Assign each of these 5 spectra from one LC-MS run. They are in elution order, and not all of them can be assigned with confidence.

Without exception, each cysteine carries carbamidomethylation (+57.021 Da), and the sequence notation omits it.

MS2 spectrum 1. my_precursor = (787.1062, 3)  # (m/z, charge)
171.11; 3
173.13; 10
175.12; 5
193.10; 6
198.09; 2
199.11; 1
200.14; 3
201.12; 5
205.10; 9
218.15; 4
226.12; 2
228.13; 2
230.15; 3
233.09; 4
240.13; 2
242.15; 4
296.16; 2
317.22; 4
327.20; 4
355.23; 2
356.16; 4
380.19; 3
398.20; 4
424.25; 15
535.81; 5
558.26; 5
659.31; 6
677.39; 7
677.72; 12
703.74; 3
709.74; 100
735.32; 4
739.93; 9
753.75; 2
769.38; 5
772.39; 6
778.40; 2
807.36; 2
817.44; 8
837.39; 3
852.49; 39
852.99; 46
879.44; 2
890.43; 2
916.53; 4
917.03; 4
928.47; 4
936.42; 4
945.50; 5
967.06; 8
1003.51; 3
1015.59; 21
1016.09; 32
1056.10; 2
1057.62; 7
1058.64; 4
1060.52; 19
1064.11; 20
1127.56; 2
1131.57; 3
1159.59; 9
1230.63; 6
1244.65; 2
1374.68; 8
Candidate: TMPPTKPQPPARPPPPVLPANR
Estimated confidence: 90%
Matched peaks: y1 (175.12), y10 (1057.62), y14^2 (739.93), y16^2 (852.49), y17^2 (916.53), y18^2 (967.06), y19^2 (1015.59), y19^3 (677.39), y20^2 (1064.11), y20^3 (709.74), b2 (233.09), a2 (205.10), PPT internal (296.16), PTK internal (327.20), PPTK internal (424.25), y19^3 M+1 (677.72), y16^2 M+1 (852.99), y17^2 M+1 (917.03), y19^2 M+1 (1016.09)

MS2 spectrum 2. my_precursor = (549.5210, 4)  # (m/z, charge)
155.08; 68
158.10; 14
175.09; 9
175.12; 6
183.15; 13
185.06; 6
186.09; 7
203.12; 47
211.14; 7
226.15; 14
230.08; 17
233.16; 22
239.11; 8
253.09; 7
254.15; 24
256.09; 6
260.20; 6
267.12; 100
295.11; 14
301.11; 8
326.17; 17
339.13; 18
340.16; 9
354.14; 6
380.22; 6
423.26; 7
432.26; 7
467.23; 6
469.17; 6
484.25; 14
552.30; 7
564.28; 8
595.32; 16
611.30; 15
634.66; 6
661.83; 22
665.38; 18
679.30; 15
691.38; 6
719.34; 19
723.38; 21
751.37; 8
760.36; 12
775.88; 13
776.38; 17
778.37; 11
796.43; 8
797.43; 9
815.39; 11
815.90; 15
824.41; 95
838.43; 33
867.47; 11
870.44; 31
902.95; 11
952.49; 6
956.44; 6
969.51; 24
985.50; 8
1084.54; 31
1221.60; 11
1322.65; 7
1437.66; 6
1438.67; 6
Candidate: M[Oxidation]FPGVPLDTHDVFQYREK
Estimated confidence: 99%
Matched peaks: y3 (432.26), y4 (595.32), y5 (723.38), y6 (870.44), y7 (969.51), y8 (1084.54), y9 (1221.60), y9^2 (611.30), y10 (1322.65), y10^2 (661.83), y11 (1437.66), y11^2 (719.34), y12^2 (775.88), y13^2 (824.41), b2 (295.11), y7-17 (952.49), y13-17^2 (815.90), b5-64 (484.25), a2 (267.12), PG internal (155.08), PL-28 internal (183.15), PL internal (211.14), TH internal (239.11), HD internal (253.09), PGV internal (254.15), PLD internal (326.17), DTH internal (354.14), DTHD internal (469.17), PLDTH internal (564.28), PLDTHD internal (679.30), y12^2 M+1 (776.38), y11 M+1 (1438.67)

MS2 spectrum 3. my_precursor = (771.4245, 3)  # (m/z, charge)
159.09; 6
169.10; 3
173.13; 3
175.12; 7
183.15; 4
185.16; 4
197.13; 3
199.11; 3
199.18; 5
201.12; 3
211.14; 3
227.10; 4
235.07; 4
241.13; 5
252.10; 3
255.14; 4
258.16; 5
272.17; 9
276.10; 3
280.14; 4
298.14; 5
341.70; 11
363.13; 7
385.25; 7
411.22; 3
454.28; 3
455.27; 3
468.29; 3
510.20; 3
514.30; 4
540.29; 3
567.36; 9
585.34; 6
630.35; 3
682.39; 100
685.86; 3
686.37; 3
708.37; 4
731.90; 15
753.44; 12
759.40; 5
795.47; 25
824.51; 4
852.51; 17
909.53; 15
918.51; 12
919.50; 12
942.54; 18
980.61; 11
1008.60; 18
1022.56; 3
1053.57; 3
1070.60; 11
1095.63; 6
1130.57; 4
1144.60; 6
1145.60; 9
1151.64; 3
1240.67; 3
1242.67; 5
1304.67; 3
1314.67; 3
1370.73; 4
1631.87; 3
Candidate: TRPVLWVGVSM[Oxidation]QFIPAEIPR
Estimated confidence: 99%
Matched peaks: y1 (175.12), y2 (272.17), y3 (385.25), y4 (514.30), y5 (585.34), y6 (682.39), y6^2 (341.70), y7 (795.47), y8 (942.54), y9 (1070.60), y11 (1304.67), b2 (258.16), b4 (454.28), b5 (567.36), b6 (753.44), b7 (852.51), b8 (909.53), b8^2 (455.27), b9 (1008.60), b10 (1095.63), b11 (1242.67), b12 (1370.73), b12^2 (685.86), b13^2 (759.40), y2-17 (255.14), y9-17 (1053.57), y11-64 (1240.67), b2-17 (241.13), a7 (824.51), a9 (980.61), PA internal (169.10), IP-28 internal (183.15), PV internal (197.13), IP internal (211.14), SM[Oxidation] internal (235.07), M[Oxidation]Q internal (276.10), PAE internal (298.14), SM[Oxidation]Q internal (363.13), IPAE internal (411.22), SM[Oxidation]QF internal (510.20), immonium W (159.09)

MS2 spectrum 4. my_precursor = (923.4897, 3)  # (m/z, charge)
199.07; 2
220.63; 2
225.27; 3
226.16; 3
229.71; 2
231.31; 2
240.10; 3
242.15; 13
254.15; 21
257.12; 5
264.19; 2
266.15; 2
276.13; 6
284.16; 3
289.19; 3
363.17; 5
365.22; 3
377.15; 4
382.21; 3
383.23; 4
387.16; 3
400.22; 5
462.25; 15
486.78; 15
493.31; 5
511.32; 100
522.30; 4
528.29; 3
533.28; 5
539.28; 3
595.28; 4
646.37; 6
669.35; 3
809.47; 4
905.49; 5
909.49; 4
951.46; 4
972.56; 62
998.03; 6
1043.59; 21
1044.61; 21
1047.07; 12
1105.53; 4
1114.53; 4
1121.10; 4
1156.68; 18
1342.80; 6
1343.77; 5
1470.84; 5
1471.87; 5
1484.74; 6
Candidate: GTLQQFVDNFFQSVLAPGHAVPPAVK via the M+1 peak
Estimated confidence: 50%
Close rivals: GTLQQFVDN[Deamidated]FFQSVLAPGHAVPPAVK - 35%
The 1 Da shift has two readings: isotope or deamidation.
Matched peaks for the first candidate: y5 (511.32), y10 (972.56), y10^2 (486.78), y11 (1043.59), y11^2 (522.30), y12 (1156.68), y14 (1342.80), y15 (1470.84), y16^2 (809.47), y20^2 (1047.07), b4 (400.22), b5 (528.29), b3-18 (254.15), b4-18 (382.21), LQ internal (242.15), QQ internal (257.12), PPA internal (266.15), QF internal (276.13), AVPP internal (365.22), DNF internal (377.15), PGHAV internal (462.25)

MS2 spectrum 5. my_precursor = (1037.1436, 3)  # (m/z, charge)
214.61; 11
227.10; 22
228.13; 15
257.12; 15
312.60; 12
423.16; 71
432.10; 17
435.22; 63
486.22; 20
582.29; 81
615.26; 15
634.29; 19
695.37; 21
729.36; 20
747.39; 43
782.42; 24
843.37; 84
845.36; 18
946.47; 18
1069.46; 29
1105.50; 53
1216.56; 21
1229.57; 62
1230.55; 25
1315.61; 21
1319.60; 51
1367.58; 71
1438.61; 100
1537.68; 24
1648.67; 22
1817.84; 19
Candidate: LQDEELDPEFVQQVADFCSYIFSNSK via the M+1 peak
Estimated confidence: 90%
Matched peaks: y4 (435.22), y5 (582.29), y6 (695.37), y9 (1105.50), y11 (1367.58), y12 (1438.61), y13 (1537.68), b4 (486.22), b5 (615.26), b7 (843.37), b9 (1069.46), b10 (1216.56), b11 (1315.61), PE internal (227.10), VQ internal (228.13), QQ internal (257.12), PEFVQQ internal (729.36)

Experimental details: In terms of species, the sample is from Homo sapiens. Extracellular vesicles isolated from macrophage culture supernatants, digested and analysed by LC-MS/MS on a Q Exactive. Recorded for this sample: material: extracellular vesicles from monocyte-derived macrophages. Protein digestion was performed with trypsin. The data were collected using HCD fragmentation.